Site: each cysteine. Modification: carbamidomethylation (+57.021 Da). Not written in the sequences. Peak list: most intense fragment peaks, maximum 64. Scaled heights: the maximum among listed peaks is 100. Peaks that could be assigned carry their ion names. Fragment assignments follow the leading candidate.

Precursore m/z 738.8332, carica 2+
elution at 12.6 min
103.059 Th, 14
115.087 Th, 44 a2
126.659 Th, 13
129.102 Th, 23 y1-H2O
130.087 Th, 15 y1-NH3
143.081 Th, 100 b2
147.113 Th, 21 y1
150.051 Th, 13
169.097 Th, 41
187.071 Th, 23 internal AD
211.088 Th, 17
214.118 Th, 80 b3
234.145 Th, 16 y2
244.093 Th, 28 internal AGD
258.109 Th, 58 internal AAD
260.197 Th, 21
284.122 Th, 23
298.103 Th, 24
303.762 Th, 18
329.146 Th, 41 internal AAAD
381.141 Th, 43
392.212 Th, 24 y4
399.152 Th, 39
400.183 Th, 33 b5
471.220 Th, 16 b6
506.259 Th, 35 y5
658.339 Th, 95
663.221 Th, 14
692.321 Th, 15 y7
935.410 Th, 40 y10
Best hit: AAAADAAGDAADNGTSK
Match confidence: confident, 99%
PTMs: none
Molecular formula: C57H93N19O27
Intensity explained: 62%
Backbone bonds with an ion: 10 of 16
Source protein: Bacchus (Bacc, Q9VQF7)
Protein positions: 40-56
Organism: Drosophila melanogaster
Order not fixed by the main ion series: A4-D5, G8-A10, A11-D12, G14-T15

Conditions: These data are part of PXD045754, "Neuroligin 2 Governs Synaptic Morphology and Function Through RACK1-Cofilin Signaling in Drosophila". The sample material stems from Drosophila melanogaster. Proteolysis: trypsin. Fragmentation: HCD; instrument: Q Exactive.